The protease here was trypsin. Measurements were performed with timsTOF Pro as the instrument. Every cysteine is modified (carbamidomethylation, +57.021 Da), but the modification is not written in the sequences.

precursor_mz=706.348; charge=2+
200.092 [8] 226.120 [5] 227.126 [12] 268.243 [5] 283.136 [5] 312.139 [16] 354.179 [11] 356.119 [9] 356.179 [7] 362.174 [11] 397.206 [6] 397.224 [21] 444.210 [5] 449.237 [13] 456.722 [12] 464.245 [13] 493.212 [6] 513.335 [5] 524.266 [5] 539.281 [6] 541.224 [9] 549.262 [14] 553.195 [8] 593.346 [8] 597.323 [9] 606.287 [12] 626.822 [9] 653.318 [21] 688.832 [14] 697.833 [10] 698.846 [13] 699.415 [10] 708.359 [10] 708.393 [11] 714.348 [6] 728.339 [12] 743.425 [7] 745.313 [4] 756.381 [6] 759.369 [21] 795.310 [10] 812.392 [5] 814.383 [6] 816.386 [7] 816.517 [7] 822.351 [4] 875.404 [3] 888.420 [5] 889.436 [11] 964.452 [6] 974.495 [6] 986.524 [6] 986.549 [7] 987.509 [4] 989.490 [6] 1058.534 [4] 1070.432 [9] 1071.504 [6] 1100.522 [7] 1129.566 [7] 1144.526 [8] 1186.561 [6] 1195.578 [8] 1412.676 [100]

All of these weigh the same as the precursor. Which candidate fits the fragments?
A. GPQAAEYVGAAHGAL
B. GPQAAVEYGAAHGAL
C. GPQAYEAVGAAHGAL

B. A count of matched b and y ions gives 7 for A, 10 for B and 6 for C.

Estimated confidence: secure, 99%
What each peak is: 653.318 is b7, 759.369 is y8, 397.224 is y4, 354.179 is b4, 697.833 is p-17^2, 816.386 is b8, 1129.566 is y12, 888.420 is y9, 283.136 is b3, 1058.534 is y11, 987.509 is y10